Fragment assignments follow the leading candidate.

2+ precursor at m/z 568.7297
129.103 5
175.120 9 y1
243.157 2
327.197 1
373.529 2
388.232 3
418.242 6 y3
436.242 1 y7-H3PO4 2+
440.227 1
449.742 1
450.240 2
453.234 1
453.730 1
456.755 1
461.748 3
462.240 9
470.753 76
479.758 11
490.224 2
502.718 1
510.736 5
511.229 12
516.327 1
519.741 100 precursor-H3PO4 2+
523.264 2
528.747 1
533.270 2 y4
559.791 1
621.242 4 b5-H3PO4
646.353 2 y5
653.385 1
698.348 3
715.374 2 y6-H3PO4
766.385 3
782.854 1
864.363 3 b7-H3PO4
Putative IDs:
1. S(+79.97)RS(+79.97)IDKDR 99%
Elemental formula: C38H71N15O21P2
Calculated monoisotopic mass: 1135.4424 Da
Matched intensity: 46%

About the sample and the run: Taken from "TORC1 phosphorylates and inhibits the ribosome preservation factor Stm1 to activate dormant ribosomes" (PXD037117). Species listed for the study: Saccharomyces cerevisiae and Homo sapiens. For these measurements the instrument was Orbitrap Fusion Lumos.